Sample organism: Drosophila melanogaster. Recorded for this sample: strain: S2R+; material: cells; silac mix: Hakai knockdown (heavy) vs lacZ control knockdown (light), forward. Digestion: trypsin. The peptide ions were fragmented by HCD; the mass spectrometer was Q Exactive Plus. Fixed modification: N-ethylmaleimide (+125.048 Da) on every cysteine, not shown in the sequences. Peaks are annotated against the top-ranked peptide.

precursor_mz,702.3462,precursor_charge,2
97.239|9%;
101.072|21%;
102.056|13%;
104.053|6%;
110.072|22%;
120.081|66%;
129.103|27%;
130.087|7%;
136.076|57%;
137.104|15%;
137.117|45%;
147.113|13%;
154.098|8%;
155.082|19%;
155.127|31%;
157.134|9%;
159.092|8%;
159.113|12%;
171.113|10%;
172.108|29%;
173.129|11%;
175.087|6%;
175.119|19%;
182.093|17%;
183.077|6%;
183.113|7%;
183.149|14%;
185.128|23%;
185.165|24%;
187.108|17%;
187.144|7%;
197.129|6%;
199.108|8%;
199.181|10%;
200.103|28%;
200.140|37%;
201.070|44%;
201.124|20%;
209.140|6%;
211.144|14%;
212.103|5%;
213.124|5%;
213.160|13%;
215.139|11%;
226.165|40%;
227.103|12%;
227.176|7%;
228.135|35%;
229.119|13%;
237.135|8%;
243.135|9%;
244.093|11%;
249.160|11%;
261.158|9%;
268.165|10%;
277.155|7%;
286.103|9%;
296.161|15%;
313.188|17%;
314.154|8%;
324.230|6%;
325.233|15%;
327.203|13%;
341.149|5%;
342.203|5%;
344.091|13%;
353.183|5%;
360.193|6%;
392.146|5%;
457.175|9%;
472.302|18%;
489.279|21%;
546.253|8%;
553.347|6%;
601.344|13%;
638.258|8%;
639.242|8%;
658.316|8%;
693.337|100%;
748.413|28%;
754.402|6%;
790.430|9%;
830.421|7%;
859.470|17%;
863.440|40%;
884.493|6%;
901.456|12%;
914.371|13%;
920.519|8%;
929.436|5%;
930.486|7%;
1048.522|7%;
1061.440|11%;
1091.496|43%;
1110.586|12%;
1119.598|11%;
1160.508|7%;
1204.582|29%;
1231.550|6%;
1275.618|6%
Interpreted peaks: 155.127 y1 +K(+8.01) | 226.165 y2 +A | 325.233 y3 +V | 472.302 y4 +F | 601.344 y5 +E | 748.413 y6 +F | 863.440 y7 +D | 1091.496 y8 +C | 546.253 y8^2 | 1204.582 y9 +L | 1275.618 y10 +A | 200.103 b2 +QA | 313.188 b3 +L | 137.117 y1-H2O | 209.140 y2-NH3 | 182.093 b2-H2O | 183.077 b2-NH3 | 296.161 b3-NH3 | 638.258 b5-H2O | 639.242 b5-NH3 | 914.371 b7-H2O | 1061.440 b8-H2O | 1160.508 b9-H2O | 1231.550 b10-H2O | 101.072 a1 | 172.108 a2 | 693.337 precursor-H2O^2 | 157.134 internal AL-CO | 171.113 internal VA | 185.128 internal AL | 344.091 internal CD | 392.146 internal DFE | 457.175 internal LCD | 102.056 imm. E | 120.081 imm. F
Top candidate: QALCDFEFVAK(+8.01) [very high]
Mods: a heavy SILAC label on K11
Formula: C58[13C]6H94N12[15N]2O19S
Monoisotopic mass: 1402.6682 Da
Precursor error: +6.8 ppm
Share of listed intensity explained: 48%
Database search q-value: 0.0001
Protein: protein-serine/threonine phosphatase (PpD3, Q9VH81)
Residues whose order the peaks leave open: none